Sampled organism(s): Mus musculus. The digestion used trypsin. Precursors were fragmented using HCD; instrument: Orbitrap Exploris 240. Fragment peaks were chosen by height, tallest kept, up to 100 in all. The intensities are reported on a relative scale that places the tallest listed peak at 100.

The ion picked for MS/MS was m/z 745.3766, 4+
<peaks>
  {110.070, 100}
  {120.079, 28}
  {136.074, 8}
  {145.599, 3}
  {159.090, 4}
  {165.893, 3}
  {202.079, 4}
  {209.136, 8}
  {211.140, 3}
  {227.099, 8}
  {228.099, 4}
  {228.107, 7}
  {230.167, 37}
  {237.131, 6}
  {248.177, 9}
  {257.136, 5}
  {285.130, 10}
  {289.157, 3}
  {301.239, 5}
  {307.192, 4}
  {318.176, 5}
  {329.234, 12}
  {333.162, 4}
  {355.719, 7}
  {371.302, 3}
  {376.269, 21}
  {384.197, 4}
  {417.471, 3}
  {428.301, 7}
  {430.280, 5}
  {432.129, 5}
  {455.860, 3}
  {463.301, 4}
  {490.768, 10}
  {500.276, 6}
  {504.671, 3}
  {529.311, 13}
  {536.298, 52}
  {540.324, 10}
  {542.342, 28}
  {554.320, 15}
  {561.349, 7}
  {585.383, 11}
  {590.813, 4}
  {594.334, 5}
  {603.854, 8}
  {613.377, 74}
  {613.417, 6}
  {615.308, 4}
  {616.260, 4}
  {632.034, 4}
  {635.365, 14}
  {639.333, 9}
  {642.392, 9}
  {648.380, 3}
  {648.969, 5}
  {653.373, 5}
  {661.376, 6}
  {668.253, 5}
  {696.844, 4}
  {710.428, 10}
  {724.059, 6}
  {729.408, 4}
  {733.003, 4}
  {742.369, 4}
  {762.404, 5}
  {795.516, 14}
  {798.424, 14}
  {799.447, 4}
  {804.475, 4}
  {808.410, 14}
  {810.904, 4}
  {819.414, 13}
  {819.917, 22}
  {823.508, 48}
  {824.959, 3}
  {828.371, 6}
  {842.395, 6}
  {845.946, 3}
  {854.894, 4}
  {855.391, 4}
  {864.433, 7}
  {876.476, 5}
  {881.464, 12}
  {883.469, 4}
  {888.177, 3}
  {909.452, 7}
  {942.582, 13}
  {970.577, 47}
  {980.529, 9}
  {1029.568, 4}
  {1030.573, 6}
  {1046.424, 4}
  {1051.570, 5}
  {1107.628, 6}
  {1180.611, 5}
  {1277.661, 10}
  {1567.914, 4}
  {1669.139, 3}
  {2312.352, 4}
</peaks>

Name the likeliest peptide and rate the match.
(+229.16)-VVNAPIFHVNSDDPEAVM(+15.99)YVC(+57.02)K(+229.16) (almost certain, 99%)

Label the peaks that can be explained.
376.269,y1
536.298,y2
635.365,y3
798.424,y4
329.234,b1
428.301,b2
542.342,b3
613.377,b4
710.428,b5
823.508,b6
970.577,b7
1107.628,b8
554.320,b8(2+)
603.854,b9(2+)
819.414,b13(2+)
881.464,y5-64
980.529,y6-64
1051.570,y7-64
1180.611,y8-64
1277.661,y9-64
810.904,b13-17(2+)
301.239,a1
585.383,a4
795.516,a6
942.582,a7
202.079,NS internal
209.136,HV-28 internal
211.140,PI internal
227.099,PE internal
237.131,HV internal
257.136,FH-28 internal
285.130,FH internal
384.197,FHV internal
432.129,NSDD internal
594.334,PIFHV internal
110.070,Imm-H
120.079,Imm-F
136.074,Imm-Y
230.167,intact tag
819.917,b13(2+) 13C

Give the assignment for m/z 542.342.
The identity of the m/z 542.342 peak is b3: the first 3 residues (VVN), charge 1+.

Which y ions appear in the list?
y1, y2, y3 and y4.